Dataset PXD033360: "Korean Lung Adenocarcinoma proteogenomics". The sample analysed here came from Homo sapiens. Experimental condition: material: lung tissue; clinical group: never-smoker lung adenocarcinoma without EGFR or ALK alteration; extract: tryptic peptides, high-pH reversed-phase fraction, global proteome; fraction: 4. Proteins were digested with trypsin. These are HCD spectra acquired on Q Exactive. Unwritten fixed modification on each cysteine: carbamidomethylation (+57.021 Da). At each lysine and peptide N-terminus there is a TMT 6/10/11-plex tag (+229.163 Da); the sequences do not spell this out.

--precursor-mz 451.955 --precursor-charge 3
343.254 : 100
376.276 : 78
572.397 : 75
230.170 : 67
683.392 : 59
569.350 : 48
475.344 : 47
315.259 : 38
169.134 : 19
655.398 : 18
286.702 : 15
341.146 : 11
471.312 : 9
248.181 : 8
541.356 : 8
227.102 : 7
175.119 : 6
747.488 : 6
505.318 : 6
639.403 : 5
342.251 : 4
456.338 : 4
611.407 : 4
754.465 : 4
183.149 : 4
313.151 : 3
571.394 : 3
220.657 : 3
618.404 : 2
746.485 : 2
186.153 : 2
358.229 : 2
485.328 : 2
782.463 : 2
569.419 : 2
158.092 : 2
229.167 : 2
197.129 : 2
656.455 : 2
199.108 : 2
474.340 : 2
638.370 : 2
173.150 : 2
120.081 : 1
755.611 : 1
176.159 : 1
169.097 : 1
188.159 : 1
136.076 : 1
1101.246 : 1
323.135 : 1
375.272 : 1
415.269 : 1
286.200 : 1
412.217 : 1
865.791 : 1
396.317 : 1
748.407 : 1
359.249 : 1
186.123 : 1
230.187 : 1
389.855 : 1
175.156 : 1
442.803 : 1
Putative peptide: IPENVPVK (99%)
Chemical formula: C57[13C]8H110N12[15N]2O16
Calculated mass: 1352.8433 Da
Intensity explained: 84%
Backbone bonds with an ion: 6 of 7
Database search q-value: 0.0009
Precursor neutral mass: 1352.843 Da
Explained peaks: b1 at 343.254, y1 at 376.276, y3 at 572.397, intact tag at 230.170, b4 at 683.392, b3 at 569.350, y2 at 475.344, a1 at 315.259, internal VP-CO at 169.134, a4 at 655.398, y3++ at 286.702, internal PEN at 341.146, a3 at 541.356, internal PE at 227.102, a5 at 754.465, b5 at 782.463, internal VP at 197.129, internal PE-CO at 199.108, internal PEN-H2O at 323.135, y1-NH3 at 359.249